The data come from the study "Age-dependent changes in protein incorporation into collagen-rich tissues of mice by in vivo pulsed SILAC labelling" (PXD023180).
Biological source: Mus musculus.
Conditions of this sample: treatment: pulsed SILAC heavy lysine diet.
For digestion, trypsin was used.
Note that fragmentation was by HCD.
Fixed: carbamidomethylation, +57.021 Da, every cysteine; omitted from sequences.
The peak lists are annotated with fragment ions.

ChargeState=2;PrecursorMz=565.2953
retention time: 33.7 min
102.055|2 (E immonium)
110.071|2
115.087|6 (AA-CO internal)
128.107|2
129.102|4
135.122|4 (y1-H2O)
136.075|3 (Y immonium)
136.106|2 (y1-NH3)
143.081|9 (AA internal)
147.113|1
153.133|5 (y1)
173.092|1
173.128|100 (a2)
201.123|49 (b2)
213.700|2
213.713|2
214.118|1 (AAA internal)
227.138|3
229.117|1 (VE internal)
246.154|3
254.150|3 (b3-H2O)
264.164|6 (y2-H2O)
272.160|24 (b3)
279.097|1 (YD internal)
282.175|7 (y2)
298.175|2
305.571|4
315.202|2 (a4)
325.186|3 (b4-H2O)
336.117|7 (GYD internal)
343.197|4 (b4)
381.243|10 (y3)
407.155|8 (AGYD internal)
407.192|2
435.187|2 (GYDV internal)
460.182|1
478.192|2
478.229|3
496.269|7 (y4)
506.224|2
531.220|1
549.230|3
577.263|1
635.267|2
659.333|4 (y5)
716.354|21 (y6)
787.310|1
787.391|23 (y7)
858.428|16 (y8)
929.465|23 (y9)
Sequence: SLAAAGYDVEK[Label:13C(6)], almost certain, 99%
Error: +0.2 ppm; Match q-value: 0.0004; Protein: Histone H1.1 (H1-1, P43275)